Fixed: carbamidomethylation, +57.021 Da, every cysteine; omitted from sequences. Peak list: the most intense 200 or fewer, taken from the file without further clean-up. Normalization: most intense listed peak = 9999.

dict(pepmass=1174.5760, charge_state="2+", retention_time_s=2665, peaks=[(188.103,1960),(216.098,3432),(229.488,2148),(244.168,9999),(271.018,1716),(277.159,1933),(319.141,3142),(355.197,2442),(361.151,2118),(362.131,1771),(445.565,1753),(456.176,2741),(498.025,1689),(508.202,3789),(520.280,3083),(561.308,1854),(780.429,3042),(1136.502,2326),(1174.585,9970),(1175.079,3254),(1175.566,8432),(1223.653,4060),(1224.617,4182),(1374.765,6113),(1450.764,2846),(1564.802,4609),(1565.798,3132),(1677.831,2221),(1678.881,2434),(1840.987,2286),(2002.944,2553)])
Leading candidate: NTYEYLNNIDNTIFIFEPK
Estimated confidence: 90%
Also possible: none
Modified residues: none; Formula: C109H158N24O34; Calculated monoisotopic mass: 2347.1372 Da; Bonds covered: 8 of 18; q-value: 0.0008; Observed mass: 2347.137 Da; Order not shown by the fragments: N1-T2, Y3-E4, Y5-L6, N8-I9, D10-I13, F14-I15, F16-E17, P18-K19
Ion assignments: y2 +PK at 244.17, y4 +FE at 520.28, y6 +FI at 780.43, y10 at 1223.65, y12 +NI at 1450.76, y13 +N at 1564.80, y15 +YL at 1840.99, b2 +NT at 216.10, b4 +YE at 508.20, y3-H2O at 355.20, b3-H2O at 361.15, b3-NH3 at 362.13, a2 at 188.10, precursor++ at 1174.59, int. YEY at 456.18, precursor++ M+1 at 1175.08, y13 M+1 at 1565.80

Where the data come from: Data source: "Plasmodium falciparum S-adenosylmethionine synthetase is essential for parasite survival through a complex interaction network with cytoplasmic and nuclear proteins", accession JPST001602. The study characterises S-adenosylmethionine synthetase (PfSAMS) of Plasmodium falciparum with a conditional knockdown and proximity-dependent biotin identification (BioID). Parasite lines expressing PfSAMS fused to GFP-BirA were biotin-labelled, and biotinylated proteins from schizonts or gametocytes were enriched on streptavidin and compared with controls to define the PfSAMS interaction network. Recorded for this sample: organism: Plasmodium falciparum; strain: NF54; extract: streptavidin pull-down of biotinylated proteins; method: nanoLC-MS/MS Orbitrap Exploris 480 DDA positive mode. Peptides were produced with trypsin as the protease. Fragmentation method: HCD.